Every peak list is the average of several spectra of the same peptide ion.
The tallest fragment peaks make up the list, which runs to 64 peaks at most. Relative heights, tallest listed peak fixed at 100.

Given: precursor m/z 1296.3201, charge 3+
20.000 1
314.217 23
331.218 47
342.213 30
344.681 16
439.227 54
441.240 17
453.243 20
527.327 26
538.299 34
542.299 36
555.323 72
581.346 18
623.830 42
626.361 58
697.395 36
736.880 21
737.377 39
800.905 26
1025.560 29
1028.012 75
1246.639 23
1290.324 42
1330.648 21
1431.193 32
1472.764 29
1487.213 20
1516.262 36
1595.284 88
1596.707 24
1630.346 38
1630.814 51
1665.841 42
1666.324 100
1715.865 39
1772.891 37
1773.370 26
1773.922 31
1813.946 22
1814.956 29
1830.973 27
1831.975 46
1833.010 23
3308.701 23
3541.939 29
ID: KGGVN(+0.98)VAAGTGISNYIN(+0.98)TIPVEEQPEYPGNLELERR
Match probability: 0.70
Lower-ranked matches: KGGVN(+0.98)VAAGTGISN(+0.98)YINTIPVEEQPEYPGNLELERR, probability 0.15; something unlisted, probability 0.15
Species: Escherichia coli
Fragment annotation, assuming the first:
mz,ion
1666.324,y30++
1595.284,y28++
1028.012,y17++
439.227,b5-H2O
1630.814,y29++
331.218,y2
623.830,y10++
1290.324,precursor-H2O+++
1715.865,y31++
542.299,y9++
1516.262,y26++
538.299,b6-H2O
1431.193,y24++
342.213,b4
1814.956,b19-H2O
1472.764,y12
1773.370,y32++
800.905,y13++
314.217,a4
1246.639,y10
736.880,y12++
1330.648,y22++

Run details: organism=Escherichia coli. The fragments were produced by HCD.